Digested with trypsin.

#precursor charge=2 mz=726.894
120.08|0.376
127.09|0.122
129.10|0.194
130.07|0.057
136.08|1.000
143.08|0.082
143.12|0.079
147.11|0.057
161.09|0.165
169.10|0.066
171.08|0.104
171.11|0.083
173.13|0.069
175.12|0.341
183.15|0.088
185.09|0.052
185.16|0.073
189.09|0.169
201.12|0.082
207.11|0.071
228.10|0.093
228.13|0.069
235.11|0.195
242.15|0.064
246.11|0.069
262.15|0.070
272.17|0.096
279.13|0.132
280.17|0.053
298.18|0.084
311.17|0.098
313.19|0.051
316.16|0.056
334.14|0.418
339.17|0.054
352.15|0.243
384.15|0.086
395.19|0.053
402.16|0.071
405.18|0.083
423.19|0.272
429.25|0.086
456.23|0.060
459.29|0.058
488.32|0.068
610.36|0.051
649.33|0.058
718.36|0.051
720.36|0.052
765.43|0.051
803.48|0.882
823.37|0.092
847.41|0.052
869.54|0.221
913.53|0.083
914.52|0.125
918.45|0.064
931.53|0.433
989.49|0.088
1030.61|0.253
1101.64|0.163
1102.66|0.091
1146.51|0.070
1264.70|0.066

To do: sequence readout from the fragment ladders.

Taking the precursor at m/z 726.894 with its charge of 2+, we get a neutral mass of 1451.773 Da.

For the y series, read from the C-terminus and start from water plus a proton (19.018):
y1 175.12: +156.10 = R
y2 262.15: +87.03 = S
y4 488.32: +226.17 = maybe L/I + L/I
y? 803.48: +315.16 = a gap, not read here
y? 931.53: +128.05 = Q
y? 1030.61: +99.08 = V
y? 1101.64: +71.03 = A
y? 1264.70: +163.06 = Y
The last y ion falls 188.08 short of MH+, which corresponds to a gap that may be G + M, or S + T (this step gives no order)

b-ion ladder, read starting at the N-terminus, from a single proton (1.007):
b2 189.09: +188.08 = a gap that may be S + T (this step gives no order)
b3 352.15: +163.06 = Y
b4 423.19: +71.04 = A

That gives [gap 188.08]YAVQ[gap 315.16][gap 226.17]SR; these steps do not settle the rest.

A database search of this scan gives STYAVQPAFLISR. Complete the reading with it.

ST accounts for the 188.08 gap (calc. 188.080).
PAF accounts for the 315.16 gap (calc. 315.158).
LI accounts for the 226.17 gap (calc. 226.168).
The whole peptide comes to 1451.777 Da, against 1451.773 measured.

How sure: firm
Peak annotations: {"Imm-F": 120.08, "Imm-Y": 136.08, "int. AV-CO": 143.12, "a2": 161.09, "int. PA": 169.10, "b2-H2O": 171.08, "int. AV": 171.11, "int. IS-CO": 173.13, "y1": 175.12, "b2": 189.09, "int. IS": 201.12, "int. YA-CO": 207.11, "int. VQ": 228.13, "int. YA": 235.11, "y2": 262.15, "int. PAF": 316.16, "b3-H2O": 334.14, "b3": 352.15, "a4": 395.19, "b4-H2O": 405.18, "b4": 423.19, "int. PAFL": 429.25, "y4": 488.32, "y7": 803.48, "y8-H2O": 913.53, "y8-NH3": 914.52, "y8": 931.53, "y9": 1030.61, "y10": 1101.64, "y11": 1264.70}